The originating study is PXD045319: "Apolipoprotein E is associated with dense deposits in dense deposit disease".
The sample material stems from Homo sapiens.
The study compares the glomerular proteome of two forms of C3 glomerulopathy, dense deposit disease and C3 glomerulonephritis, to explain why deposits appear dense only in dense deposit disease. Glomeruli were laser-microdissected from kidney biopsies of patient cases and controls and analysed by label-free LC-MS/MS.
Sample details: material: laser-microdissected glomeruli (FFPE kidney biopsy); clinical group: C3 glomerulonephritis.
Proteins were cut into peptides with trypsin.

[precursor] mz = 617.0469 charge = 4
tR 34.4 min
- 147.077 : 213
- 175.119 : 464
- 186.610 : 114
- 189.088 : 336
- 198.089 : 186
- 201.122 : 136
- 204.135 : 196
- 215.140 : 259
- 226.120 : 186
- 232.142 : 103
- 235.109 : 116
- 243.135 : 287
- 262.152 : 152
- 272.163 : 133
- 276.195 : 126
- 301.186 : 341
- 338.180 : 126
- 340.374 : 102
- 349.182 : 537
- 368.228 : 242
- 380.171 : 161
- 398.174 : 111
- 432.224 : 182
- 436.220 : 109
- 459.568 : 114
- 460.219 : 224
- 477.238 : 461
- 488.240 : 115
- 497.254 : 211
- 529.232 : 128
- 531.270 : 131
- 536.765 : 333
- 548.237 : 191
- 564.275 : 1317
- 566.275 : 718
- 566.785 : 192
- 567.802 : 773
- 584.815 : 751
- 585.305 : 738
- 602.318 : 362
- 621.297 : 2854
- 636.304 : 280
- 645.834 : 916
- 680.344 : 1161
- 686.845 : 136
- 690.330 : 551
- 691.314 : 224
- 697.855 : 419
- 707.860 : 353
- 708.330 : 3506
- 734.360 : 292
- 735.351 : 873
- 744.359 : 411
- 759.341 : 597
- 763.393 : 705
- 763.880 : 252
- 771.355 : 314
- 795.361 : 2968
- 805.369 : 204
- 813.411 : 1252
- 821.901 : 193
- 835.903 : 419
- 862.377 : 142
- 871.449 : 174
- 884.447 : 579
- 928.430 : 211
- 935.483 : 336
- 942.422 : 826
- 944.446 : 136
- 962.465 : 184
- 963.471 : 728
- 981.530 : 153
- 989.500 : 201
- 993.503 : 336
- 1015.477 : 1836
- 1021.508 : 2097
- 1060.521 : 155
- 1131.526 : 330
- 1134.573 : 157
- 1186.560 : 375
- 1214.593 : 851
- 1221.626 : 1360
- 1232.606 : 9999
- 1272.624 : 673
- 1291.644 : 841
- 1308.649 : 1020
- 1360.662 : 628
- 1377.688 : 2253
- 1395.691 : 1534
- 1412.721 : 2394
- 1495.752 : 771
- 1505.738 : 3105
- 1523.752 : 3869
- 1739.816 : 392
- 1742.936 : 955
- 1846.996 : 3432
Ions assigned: y1+ = 175.119; y2+ = 262.152; y3+ = 349.182; y4+ = 477.238; y5+ = 564.275; y6+ = 621.297; y7+ = 708.330; y8+ = 795.361; y9+ = 942.422; b7+ = 813.411; b8+ = 884.447; b9+ = 1021.508; b10++ = 567.802; b11+ = 1221.626; b12+ = 1308.649; b13+ = 1395.691; b14+ = 1523.752; b15++ = 835.903; b21+++ = 735.351; y4-NH3+ = 460.219; b11-H2O++ = 602.318; b12-NH3+ = 1291.644; b12-H2O++ = 645.834; b13-H2O+ = 1377.688; b14-H2O+ = 1505.738; b16-H2O+ = 1739.816; a14+ = 1495.752; internal LS = 201.122; internal LE-CO = 215.140; internal FS = 235.109; internal LE = 243.135; internal HLS = 338.180
Candidates:
  RLLEGEDAHLSSSQFSSGSQSSR (0.99)
Modified residues: none
Molecular formula: C100H161N33O40
Intensity explained: 50%
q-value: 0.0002
Observed mass: 2464.158 Da
Order not shown by the fragments: R1-D7